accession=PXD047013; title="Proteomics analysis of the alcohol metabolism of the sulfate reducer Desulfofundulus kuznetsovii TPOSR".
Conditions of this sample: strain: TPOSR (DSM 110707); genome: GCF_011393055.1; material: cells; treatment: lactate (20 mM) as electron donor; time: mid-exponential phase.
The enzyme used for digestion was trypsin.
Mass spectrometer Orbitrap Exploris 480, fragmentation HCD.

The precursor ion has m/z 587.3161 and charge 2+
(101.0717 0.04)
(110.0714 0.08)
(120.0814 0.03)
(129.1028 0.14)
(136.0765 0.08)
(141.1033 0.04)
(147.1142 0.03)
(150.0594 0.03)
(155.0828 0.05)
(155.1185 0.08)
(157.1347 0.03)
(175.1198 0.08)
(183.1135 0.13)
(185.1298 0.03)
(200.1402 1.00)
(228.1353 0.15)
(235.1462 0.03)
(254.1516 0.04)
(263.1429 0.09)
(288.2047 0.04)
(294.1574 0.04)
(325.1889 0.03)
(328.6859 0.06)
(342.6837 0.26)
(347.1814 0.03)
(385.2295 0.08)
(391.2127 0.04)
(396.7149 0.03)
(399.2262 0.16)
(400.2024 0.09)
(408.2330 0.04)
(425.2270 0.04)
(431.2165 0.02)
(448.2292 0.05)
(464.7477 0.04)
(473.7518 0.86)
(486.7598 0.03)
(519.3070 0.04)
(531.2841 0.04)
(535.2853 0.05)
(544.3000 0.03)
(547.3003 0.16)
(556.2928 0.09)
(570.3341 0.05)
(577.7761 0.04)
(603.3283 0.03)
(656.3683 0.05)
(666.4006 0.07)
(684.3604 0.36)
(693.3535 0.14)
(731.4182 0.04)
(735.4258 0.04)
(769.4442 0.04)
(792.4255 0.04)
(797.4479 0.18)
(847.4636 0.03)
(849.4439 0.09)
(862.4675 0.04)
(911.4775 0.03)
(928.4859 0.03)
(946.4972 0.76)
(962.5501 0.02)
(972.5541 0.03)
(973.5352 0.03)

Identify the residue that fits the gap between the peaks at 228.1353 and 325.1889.
A gap of 97.0536 fits proline (P), residue mass 97.0528.

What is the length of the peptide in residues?
Residue count: 11.

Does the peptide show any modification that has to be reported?
None to report.

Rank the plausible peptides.
NIPGVHGVHIM, probability 99%

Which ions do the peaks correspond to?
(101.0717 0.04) ?
(110.0714 0.08) immonium H
(120.0814 0.03) ?
(129.1028 0.14) ?
(136.0765 0.08) ?
(141.1033 0.04) ?
(147.1142 0.03) ?
(150.0594 0.03) y1
(155.0828 0.05) int. PG
(155.1185 0.08) ?
(157.1347 0.03) ?
(175.1198 0.08) ?
(183.1135 0.13) ?
(185.1298 0.03) ?
(200.1402 1.00) a2
(228.1353 0.15) b2
(235.1462 0.03) ?
(254.1516 0.04) int. PGV
(263.1429 0.09) y2
(288.2047 0.04) ?
(294.1574 0.04) int. GVH
(325.1889 0.03) b3
(328.6859 0.06) ?
(342.6837 0.26) ?
(347.1814 0.03) y6 2+
(385.2295 0.08) ?
(391.2127 0.04) int. PGVH
(396.7149 0.03) y7 2+
(399.2262 0.16) ?
(400.2024 0.09) y3
(408.2330 0.04) ?
(425.2270 0.04) y8 2+
(431.2165 0.02) int. HGVH
(448.2292 0.05) int. PGVHG
(464.7477 0.04) ?
(473.7518 0.86) y9 2+
(486.7598 0.03) ?
(519.3070 0.04) ?
(531.2841 0.04) ?
(535.2853 0.05) ?
(544.3000 0.03) ?
(547.3003 0.16) int. PGVHGV
(556.2928 0.09) y5
(570.3341 0.05) ?
(577.7761 0.04) ?
(603.3283 0.03) ?
(656.3683 0.05) ?
(666.4006 0.07) ?
(684.3604 0.36) ?
(693.3535 0.14) y6
(731.4182 0.04) ?
(735.4258 0.04) ?
(769.4442 0.04) ?
(792.4255 0.04) y7
(797.4479 0.18) ?
(847.4636 0.03) ?
(849.4439 0.09) y8
(862.4675 0.04) ?
(911.4775 0.03) ?
(928.4859 0.03) ?
(946.4972 0.76) y9
(962.5501 0.02) ?
(972.5541 0.03) ?
(973.5352 0.03) ?

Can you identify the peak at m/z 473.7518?
m/z 473.7518: y9 2+, the last 9 residues (PGVHGVHIM), charge 2+.